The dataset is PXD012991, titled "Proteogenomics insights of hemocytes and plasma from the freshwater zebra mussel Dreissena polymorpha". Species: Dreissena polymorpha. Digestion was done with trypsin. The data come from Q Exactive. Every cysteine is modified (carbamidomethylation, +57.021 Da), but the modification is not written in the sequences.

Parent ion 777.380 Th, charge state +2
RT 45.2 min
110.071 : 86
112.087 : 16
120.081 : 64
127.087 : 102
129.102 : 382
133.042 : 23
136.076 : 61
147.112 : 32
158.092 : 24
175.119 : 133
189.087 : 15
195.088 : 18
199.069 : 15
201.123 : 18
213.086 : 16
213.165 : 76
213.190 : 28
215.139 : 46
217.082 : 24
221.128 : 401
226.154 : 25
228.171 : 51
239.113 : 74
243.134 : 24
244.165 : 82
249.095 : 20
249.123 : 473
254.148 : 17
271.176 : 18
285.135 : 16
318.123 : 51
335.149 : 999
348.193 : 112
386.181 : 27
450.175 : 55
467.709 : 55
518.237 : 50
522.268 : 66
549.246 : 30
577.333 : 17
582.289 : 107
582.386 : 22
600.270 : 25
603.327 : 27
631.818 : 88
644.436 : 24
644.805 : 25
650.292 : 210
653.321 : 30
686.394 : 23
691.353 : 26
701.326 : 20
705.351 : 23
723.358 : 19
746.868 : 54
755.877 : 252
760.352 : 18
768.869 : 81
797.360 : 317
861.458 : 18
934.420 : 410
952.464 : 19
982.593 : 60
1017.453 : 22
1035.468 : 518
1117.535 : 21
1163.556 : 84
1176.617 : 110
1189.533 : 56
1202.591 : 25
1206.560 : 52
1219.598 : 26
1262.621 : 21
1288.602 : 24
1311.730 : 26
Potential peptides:
1. TFVK[Carbamyl]THFTVDCR | highly likely, 90%
Elemental formula: C68H104N20O20S
Theoretical neutral mass: 1552.7456 Da
Cleavages seen: 10 of 11
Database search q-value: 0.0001
Source protein: Uncharacterized protein (DPMN_118122, A0A9D4JN80)
Location: 560-571
Species: Dreissena polymorpha
Observed mass: 1552.745 Da
Residues whose order the peaks leave open: T1-F2
Assigned peaks: y1 175.119, y2 335.149, y3 450.175, y4 549.246, y5 650.292, y6 797.360, y7 934.420, y7++ 467.709, y8 1035.468, y8++ 518.237, y9 1206.560, y10++ 653.321, b2 249.123, b3 348.193, y1-NH3 158.092, y2-NH3 318.123, y8-H2O 1017.453, y9-NH3 1189.533, y10-NH3 1288.602, y10-NH3++ 644.805, b10-NH3 1202.591, a2 221.128, precursor-NH3++ 768.869, TV internal 201.123, TH internal 239.113, VK[Carbamyl] internal 271.176, HF internal 285.135, THF internal 386.181, Imm-H 110.071, Imm-R-NH3 112.087, Imm-F 120.081, Imm-C(cam) 133.042